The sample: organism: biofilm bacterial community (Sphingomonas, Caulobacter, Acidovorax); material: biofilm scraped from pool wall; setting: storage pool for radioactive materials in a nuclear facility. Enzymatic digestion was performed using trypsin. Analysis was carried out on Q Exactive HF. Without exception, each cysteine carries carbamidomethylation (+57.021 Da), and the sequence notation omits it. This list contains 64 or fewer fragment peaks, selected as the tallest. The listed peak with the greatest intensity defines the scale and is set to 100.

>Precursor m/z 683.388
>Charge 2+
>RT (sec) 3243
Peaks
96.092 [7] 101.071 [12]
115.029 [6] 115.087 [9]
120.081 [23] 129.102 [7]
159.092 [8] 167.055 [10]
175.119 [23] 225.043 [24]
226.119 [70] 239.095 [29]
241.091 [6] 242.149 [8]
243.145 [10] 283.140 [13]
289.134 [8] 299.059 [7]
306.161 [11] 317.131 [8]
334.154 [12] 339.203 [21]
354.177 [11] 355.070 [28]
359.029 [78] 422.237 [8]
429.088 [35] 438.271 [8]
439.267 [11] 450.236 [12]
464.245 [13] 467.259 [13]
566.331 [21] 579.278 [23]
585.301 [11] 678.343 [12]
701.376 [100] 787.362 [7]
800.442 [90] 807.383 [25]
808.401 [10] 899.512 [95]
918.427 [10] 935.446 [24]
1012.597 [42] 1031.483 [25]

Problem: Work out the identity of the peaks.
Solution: 175.119: y1, 701.376: y6, 800.442: y7, 899.512: y8, 1012.597: y9, 226.119: b3, 354.177: b4, 467.259: b5, 566.331: b6, 450.236: b5-NH3, 101.071: a2, 439.267: a5, 242.149: internal QL, 283.140: internal GPQ, 339.203: internal PQL, 438.271: internal PQLV

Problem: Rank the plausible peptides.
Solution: AGPQLVVPMLNAR (confidence 99%)

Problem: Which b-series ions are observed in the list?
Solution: b3, b4, b5 and b6.

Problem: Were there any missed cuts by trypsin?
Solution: It has none.

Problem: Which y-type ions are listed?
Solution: y1, y6, y7, y8 and y9.